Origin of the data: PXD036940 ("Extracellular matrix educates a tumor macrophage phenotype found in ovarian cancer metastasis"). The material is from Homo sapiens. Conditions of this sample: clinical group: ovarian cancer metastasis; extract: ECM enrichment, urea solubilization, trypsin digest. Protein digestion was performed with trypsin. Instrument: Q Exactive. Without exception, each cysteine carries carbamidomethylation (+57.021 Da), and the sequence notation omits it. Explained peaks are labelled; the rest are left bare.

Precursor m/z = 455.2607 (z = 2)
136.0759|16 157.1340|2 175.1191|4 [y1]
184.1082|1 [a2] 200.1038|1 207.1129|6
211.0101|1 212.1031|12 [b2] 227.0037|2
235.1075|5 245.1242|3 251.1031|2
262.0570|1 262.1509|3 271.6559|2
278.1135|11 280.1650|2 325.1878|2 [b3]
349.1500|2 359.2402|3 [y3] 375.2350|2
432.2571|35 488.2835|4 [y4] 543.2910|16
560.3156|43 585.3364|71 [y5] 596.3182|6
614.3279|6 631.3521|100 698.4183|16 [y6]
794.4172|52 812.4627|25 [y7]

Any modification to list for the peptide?
No, there is none to report.

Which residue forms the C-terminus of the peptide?
Residue: arginine (R).

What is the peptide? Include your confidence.
PNIPEAIR
Estimated confidence: 99%

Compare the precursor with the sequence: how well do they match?
theoretical_mz=455.2613; error=-1.2 ppm.